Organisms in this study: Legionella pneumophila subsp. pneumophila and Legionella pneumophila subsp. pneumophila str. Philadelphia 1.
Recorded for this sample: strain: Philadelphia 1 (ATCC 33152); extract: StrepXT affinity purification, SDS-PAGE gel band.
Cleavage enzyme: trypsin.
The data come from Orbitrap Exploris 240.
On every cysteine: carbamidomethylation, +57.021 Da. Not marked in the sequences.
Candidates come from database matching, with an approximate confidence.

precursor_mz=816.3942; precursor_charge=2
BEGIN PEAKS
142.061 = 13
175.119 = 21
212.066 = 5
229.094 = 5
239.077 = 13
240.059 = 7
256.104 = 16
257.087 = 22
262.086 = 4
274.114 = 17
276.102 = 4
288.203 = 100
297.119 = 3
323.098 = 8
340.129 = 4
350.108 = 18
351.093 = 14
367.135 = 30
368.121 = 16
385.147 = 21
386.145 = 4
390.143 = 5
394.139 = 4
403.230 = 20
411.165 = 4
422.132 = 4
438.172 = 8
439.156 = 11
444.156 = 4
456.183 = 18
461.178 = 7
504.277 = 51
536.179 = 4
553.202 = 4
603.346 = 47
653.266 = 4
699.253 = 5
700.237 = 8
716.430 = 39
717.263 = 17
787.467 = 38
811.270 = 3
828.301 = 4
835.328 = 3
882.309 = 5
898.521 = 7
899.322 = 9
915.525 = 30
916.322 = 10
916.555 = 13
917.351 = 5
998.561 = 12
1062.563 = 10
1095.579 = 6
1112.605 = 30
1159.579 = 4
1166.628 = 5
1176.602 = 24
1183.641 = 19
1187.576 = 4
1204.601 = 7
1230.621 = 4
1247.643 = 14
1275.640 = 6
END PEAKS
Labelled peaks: no assignments
Proposed peptide: unassigned
Observed mass: 1630.774 Da